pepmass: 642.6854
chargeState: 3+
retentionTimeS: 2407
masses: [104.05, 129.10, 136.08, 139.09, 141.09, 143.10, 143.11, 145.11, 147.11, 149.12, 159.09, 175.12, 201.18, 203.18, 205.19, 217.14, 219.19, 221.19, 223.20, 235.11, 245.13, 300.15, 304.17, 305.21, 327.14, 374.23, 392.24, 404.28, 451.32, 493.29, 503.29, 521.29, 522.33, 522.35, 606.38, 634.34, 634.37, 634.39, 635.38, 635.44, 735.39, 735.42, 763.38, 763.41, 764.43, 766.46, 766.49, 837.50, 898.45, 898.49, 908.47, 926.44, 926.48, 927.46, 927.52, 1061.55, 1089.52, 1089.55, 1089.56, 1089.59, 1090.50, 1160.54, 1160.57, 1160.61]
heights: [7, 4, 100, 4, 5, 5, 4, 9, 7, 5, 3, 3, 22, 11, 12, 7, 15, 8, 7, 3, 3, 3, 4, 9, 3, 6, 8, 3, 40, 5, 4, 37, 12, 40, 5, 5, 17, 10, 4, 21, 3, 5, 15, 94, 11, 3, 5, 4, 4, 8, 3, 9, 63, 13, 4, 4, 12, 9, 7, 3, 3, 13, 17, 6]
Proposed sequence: (+304.21)-SEIEYYAMLAK(+304.21)
Match probability: 0.99
Chemical formula: C74[13C]14H140N18[15N]2O25S; Calculated mass: 1925.0430 Da; Intensity explained: 63%; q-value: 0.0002; From protein: Large ribosomal subunit protein eL30 (RPL30, A0ABI7ZKL1); Observed mass: 1925.034 Da; Stretches of unproven order: none
Peak annotations: immonium Y at 136.08, b4 at 763.41, b5 at 926.48, y1 at 451.32, y2 at 522.35, b2 at 521.29, y3 at 635.44, b3 at 634.37, b7 at 1160.57, b6 at 1089.55, intact tag at 305.21, b1 at 392.24, internal-ML-CO at 217.14, immonium M at 104.05, a2 at 493.29, a3 at 606.38, a4 at 735.42, y4 at 766.49, a6 at 1061.55, internal-YA at 235.11, b5-H2O at 908.47, internal-ML at 245.13

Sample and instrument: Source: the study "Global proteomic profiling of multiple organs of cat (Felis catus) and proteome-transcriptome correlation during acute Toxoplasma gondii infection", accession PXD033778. Taxonomy: Felis catus. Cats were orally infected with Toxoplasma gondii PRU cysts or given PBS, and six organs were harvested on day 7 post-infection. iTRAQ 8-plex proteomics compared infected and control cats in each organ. Conditions of this sample: time: 7 days post-infection. The digesting enzyme was trypsin. MS/MS acquired on TripleTOF 5600.